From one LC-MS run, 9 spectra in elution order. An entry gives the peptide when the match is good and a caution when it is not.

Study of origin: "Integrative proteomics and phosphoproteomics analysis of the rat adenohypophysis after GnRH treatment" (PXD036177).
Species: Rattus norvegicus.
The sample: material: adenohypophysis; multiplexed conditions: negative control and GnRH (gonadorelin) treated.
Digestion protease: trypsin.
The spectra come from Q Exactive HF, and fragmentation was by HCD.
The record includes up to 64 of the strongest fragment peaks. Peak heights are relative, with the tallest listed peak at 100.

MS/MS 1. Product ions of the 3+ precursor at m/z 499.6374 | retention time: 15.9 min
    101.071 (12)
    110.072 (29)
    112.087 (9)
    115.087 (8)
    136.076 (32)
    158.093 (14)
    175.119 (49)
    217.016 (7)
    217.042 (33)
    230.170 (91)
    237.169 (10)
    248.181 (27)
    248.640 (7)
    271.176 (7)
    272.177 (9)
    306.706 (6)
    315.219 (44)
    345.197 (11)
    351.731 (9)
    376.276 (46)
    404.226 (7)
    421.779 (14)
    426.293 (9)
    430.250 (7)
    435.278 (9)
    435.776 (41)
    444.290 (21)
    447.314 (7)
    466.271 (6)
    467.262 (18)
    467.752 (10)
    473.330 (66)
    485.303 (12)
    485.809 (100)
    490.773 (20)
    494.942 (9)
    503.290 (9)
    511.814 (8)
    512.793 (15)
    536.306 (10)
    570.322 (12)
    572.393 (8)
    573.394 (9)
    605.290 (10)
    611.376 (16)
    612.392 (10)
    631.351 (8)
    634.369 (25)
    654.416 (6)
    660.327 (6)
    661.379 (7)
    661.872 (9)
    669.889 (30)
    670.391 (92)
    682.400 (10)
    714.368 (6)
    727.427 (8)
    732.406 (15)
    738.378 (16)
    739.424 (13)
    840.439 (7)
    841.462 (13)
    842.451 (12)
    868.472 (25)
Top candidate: [TMT6plex]-PVGQAADRPK[TMT6plex] - 99%
PTMs: a TMT 6/10/11-plex tag on the N-terminus and a TMT 6/10/11-plex tag on K10; Elemental formula: C60[13C]8H115N17[15N]2O18; Calculated monoisotopic mass: 1495.8877 Da; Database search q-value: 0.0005; Species: Rattus norvegicus
Peak labels: {"tag ion": 230.170, "y2": 473.330, "y1": 376.276, "y3 2+": 315.219, "b7": 868.472, "b4": 611.376, "b8 2+": 512.793, "Q immonium": 101.071, "y8 2+": 536.306, "y2 2+": 237.169, "b5": 682.400, "R-NH3 immonium": 112.087, "b2": 426.293, "y4-NH3": 727.427, "y3-NH3 2+": 306.706, "a5": 654.416}

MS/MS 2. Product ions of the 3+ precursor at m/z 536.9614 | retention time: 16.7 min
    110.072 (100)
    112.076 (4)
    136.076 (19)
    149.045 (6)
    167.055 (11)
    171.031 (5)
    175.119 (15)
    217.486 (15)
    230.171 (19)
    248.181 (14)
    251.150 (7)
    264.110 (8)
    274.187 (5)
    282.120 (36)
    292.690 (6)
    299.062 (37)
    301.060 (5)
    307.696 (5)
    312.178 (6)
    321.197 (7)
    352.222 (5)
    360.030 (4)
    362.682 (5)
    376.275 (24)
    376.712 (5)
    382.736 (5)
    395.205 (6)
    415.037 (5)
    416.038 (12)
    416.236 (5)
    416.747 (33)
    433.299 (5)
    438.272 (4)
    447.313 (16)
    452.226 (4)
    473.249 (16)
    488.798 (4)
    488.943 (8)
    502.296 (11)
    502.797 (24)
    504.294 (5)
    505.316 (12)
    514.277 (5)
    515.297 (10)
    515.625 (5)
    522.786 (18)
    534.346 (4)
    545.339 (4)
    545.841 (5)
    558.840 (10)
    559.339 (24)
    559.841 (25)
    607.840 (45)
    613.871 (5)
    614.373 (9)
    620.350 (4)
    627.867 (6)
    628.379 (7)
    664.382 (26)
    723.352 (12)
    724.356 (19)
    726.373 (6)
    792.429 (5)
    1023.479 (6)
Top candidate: SGHLGLPDEGNRK[TMT6plex] - 99%
PTMs: a TMT 6/10/11-plex tag on K13; Elemental formula: C65[13C]4H114N21[15N]O22; Calculated monoisotopic mass: 1607.8583 Da; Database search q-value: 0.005
Peak labels: {"H immonium": 110.072, "y9 2+": 607.840, "b3": 282.120, "y5 2+": 416.747, "y10 2+": 664.382, "y1": 376.275, "tag ion": 230.171, "y7 2+": 522.786, "y11 3+": 488.943, "b3-H2O": 264.110, "b4": 395.205, "y4 2+": 352.222, "y7-NH3 2+": 514.277, "b5": 452.226}

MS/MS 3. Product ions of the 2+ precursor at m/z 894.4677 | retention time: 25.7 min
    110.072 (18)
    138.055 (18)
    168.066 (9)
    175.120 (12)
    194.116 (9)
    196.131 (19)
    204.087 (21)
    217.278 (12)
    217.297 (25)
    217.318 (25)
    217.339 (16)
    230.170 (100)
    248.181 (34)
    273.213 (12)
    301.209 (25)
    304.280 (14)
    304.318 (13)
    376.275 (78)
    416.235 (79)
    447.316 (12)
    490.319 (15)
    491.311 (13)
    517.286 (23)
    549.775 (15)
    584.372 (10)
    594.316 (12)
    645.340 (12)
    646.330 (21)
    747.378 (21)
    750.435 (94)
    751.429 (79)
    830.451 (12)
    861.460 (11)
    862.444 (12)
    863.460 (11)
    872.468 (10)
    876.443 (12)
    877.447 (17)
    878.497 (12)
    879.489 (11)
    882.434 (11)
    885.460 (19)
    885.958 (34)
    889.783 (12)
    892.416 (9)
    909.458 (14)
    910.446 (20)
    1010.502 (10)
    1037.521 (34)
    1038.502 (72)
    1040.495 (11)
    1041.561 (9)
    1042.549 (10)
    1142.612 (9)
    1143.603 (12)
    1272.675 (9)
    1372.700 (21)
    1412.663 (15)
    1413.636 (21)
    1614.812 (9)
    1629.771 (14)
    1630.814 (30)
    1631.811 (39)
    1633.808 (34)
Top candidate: [TMT6plex]-ADTQ[Deamidated]TYQPYNK[TMT6plex] - 98%
PTMs: a TMT 6/10/11-plex tag on the N-terminus, deamidation on Q4 and a TMT 6/10/11-plex tag on K11; Elemental formula: C74[13C]8H124N16[15N]2O26; Calculated monoisotopic mass: 1786.9143 Da; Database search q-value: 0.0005; Species: Rattus norvegicus
Peak labels: {"tag ion": 230.170, "y4": 750.435, "b2": 416.235, "y1": 376.275, "b7": 1038.502, "p-NH3 2+": 885.958, "b1": 301.209, "b3": 517.286, "b4": 646.330, "y9": 1372.700, "b5": 747.378, "b6": 910.446, "p-H2O 2+": 885.460, "b10": 1412.663, "y2": 490.319, "a1": 273.213, "y5": 878.497, "y5-NH3": 861.460, "a7": 1010.502, "b6-H2O": 892.416, "y6": 1041.561, "y7": 1142.612}

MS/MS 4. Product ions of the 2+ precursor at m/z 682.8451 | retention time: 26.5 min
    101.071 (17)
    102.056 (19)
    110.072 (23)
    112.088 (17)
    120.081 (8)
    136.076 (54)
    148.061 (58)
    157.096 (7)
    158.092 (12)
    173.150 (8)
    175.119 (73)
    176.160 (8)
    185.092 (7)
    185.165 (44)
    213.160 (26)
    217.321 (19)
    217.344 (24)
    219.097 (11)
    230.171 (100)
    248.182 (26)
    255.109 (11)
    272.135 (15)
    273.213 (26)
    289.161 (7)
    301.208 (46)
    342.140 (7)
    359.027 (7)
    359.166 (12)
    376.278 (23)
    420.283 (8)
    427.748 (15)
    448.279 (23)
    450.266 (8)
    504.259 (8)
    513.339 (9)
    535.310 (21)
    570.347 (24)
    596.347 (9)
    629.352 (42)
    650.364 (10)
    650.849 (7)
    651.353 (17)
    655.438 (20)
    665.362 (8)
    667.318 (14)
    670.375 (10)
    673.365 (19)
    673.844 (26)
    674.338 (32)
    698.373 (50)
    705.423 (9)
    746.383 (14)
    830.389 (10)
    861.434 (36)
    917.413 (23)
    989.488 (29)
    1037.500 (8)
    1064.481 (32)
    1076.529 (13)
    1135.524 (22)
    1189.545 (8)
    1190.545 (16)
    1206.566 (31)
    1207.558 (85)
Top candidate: [TMT6plex]-AFSYYQSNR - 99%
PTMs: a TMT 6/10/11-plex tag on the N-terminus; Elemental formula: C59[13C]4H90N15[15N]O18; Calculated monoisotopic mass: 1363.6724 Da; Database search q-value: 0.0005; Species: Rattus norvegicus
Peak labels: {"tag ion": 230.171, "y1": 175.119, "Y immonium": 136.076, "b4": 698.373, "b1": 301.208, "b5": 861.434, "y8": 1064.481, "p-NH3 2+": 674.338, "b6": 989.488, "a1": 273.213, "p-H2O 2+": 673.844, "b2": 448.279, "y7": 917.413, "b3": 535.310, "Q immonium": 101.071, "R-NH3 immonium": 112.088, "y2-NH3": 272.135, "y5": 667.318, "b7": 1076.529, "y3-NH3": 359.166, "y1-NH3": 158.092, "a4": 670.375, "a2": 420.283, "F immonium": 120.081, "y2": 289.161}

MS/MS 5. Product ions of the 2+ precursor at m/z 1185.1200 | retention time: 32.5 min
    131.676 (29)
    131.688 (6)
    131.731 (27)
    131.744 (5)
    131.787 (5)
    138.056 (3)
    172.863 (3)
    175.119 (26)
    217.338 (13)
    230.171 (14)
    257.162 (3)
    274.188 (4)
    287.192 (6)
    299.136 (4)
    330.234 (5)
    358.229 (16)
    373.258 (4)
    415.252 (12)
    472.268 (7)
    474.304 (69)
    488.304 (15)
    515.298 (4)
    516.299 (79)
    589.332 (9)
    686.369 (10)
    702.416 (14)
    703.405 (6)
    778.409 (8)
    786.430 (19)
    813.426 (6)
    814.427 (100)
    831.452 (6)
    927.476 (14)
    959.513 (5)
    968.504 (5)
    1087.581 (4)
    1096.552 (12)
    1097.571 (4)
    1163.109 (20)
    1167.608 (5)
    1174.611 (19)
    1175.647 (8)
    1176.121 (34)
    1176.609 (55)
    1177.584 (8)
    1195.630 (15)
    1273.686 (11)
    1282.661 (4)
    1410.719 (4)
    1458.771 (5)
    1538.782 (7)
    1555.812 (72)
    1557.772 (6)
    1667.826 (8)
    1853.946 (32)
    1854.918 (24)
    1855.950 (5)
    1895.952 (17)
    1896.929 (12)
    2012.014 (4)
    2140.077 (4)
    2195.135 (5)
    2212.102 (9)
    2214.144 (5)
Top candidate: [TMT6plex]-GAGTP[Oxidation]GQPGQVSQQELDTVVR - 75%; another sequence or form - 25%
Peak labels: {"b7": 814.427, "b4": 516.299, "y14": 1555.812, "y4": 474.304, "p-NH3 2+": 1176.609, "p-H2O 2+": 1176.121, "y17": 1853.946, "y1": 175.119, "a7": 786.430, "y10": 1174.611, "b17": 1895.952, "b2": 358.229, "a4": 488.304, "b11": 1195.630, "y17 2+": 927.476, "tag ion": 230.171, "y6": 702.416, "b10": 1096.552, "b3": 415.252, "y11": 1273.686, "b6": 686.369, "y5": 589.332, "y14 2+": 778.409, "b15": 1667.826, "b14": 1538.782, "y7": 831.452, "b1": 287.192, "a2": 330.234, "b9": 968.504, "y8": 959.513, "b20": 2195.135, "y13": 1458.771, "y2": 274.188, "b13": 1410.719, "y19": 2012.014, "y9": 1087.581, "b12": 1282.661, "y3": 373.258, "internal P[Oxidation]GQ": 299.136, "y2-NH3": 257.162}

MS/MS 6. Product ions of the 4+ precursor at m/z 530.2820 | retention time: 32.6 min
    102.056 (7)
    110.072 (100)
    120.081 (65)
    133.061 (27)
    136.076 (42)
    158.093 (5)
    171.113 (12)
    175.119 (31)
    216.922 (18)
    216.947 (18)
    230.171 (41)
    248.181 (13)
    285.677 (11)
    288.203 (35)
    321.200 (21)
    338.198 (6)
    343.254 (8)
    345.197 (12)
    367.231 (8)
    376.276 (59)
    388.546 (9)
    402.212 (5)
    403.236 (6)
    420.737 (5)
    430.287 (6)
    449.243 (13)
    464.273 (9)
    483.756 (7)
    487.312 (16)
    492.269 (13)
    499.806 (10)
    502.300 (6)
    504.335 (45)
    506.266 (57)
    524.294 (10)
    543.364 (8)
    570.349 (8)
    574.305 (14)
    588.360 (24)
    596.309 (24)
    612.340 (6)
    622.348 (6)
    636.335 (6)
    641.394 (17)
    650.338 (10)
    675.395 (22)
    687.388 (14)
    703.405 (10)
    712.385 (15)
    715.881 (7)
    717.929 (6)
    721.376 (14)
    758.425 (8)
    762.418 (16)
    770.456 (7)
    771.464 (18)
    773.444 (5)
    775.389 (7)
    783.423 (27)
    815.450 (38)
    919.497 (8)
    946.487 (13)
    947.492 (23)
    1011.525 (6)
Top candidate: [TMT6plex]-ISLC[Carbamidomethyl]HGNPTFSSET[Dehydrated]K[TMT6plex] - 65%; [TMT6plex]-ISLC[Carbamidomethyl]HGNPTFSSE[Dehydrated]TK[TMT6plex] - 20%; another sequence or form - 15%
Same sequence; the site is what is uncertain.
Peak labels (top candidate): {"H immonium": 110.072, "F immonium": 120.081, "y1": 376.276, "b7 2+": 506.266, "tag ion": 230.171, "y3": 588.360, "b9-H2O 2+": 596.309, "y4": 675.395, "y5": 762.418, "b6 2+": 449.243, "y3-H2O 2+": 285.677, "b4": 703.405, "b1": 343.254, "b3": 543.364, "y3-H2O": 570.349, "E immonium": 102.056, "b2": 430.287, "b7": 1011.525, "y4 2+": 338.198, "b5 2+": 420.737}

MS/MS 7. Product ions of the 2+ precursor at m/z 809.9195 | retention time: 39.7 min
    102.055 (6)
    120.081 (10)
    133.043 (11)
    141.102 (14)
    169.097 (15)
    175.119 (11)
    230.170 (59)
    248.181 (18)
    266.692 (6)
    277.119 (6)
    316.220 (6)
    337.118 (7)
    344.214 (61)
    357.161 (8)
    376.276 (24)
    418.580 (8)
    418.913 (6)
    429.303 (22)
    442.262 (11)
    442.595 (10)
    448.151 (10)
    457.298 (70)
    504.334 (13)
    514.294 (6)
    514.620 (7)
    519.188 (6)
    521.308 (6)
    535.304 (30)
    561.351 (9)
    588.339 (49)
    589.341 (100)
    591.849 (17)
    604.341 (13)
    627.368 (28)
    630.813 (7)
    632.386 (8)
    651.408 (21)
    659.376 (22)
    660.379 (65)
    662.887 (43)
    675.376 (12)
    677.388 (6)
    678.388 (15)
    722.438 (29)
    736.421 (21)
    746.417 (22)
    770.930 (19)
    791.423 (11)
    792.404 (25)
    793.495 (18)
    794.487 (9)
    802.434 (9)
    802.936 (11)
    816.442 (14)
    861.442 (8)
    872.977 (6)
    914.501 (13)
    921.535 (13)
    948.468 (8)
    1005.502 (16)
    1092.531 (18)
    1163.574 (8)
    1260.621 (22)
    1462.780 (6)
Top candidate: [TMT6plex]-EPASGSDAASIQTR - 90%
PTMs: a TMT 6/10/11-plex tag on the N-terminus; Elemental formula: C63[13C]4H112N19[15N]O26; Calculated monoisotopic mass: 1617.8161 Da; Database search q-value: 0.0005; Species: Rattus norvegicus
Peak labels: {"tag ion": 230.170, "y13": 1260.621, "y7": 746.417, "y11": 1092.531, "y10": 1005.502, "y5": 604.341, "y6": 675.376, "y1": 175.119, "y9": 948.468, "y12": 1163.574, "y8": 861.442, "y13 2+": 630.813, "E immonium": 102.055}

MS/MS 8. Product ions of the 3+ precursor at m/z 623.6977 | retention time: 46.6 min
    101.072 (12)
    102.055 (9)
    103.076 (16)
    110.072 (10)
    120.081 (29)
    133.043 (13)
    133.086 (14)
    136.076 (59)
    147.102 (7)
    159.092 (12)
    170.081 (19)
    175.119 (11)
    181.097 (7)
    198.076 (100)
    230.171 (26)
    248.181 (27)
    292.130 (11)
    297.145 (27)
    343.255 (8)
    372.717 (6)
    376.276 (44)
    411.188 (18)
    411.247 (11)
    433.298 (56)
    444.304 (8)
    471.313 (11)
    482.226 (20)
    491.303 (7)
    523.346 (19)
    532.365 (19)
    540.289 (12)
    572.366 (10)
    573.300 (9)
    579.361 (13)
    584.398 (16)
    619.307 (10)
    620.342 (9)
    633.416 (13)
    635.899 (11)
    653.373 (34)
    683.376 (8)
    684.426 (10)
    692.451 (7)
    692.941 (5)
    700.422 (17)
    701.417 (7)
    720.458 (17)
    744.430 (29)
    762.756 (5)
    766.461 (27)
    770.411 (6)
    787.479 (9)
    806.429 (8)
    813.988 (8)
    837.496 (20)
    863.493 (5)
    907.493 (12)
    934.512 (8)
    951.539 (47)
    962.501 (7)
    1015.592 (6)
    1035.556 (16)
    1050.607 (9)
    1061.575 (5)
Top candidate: [TMT6plex]-LQLC[Carbamidomethyl]YQLSTVGK[TMT6plex] picked at isotope +1 - 99%
PTMs: a TMT 6/10/11-plex tag on the N-terminus, carbamidomethylation on C4 and a TMT 6/10/11-plex tag on K12; Elemental formula: C78[13C]8H144N18[15N]2O23S; Calculated monoisotopic mass: 1867.0643 Da; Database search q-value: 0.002; Species: Rattus norvegicus
Peak labels: {"Y immonium": 136.076, "y2": 433.298, "y1": 376.276, "b4": 744.430, "tag ion": 230.171, "y3": 532.365, "b6": 1035.556, "b3": 584.398, "C(cam) immonium": 133.043, "y4": 633.416, "Q immonium": 101.072, "b5": 907.493, "b2": 471.313, "b1": 343.255}

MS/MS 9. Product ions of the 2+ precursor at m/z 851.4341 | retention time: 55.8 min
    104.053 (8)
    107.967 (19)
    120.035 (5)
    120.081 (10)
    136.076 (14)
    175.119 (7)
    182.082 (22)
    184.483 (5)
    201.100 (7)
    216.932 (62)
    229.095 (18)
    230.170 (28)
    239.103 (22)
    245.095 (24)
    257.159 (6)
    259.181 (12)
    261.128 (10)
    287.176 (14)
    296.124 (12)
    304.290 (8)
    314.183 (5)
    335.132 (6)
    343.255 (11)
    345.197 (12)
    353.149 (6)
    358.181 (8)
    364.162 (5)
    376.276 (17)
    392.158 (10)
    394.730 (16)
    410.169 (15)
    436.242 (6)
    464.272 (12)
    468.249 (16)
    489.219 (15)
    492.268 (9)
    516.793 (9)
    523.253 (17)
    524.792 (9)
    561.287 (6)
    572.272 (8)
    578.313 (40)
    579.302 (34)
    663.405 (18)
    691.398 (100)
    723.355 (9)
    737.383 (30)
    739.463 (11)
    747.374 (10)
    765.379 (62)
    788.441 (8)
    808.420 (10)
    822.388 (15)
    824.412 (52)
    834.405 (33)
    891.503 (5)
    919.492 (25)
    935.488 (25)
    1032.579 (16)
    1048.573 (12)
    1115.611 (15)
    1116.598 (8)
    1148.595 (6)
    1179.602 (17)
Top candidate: [TMT6plex]-SFNLPM[Oxidation]LMLGGGGY - 90%; [TMT6plex]-SFNLPMLM[Oxidation]LGGGGY - 10%
Same sequence; the site is what is uncertain.
PTMs: a TMT 6/10/11-plex tag on the N-terminus and oxidation on M6; Elemental formula: C74[13C]4H121N16[15N]O21S2; Calculated monoisotopic mass: 1700.8469 Da; Species: Rattus norvegicus
Peak labels (top candidate): {"b4": 691.398, "b3": 578.313, "tag ion": 230.170, "b6": 935.488, "y1": 182.082, "y2": 239.103, "a4": 663.405, "internal GGGG": 229.095, "b8": 1179.602, "y6": 523.253, "y5": 410.169, "b8-CH4SO": 1115.611, "internal PM[Oxidation]LM": 489.219, "Y immonium": 136.076, "b7": 1048.573, "b2": 464.272, "y3": 296.124, "F immonium": 120.081, "internal LPM[Oxidation]": 358.181, "M immonium": 104.053, "b3-NH3": 561.287, "y4": 353.149}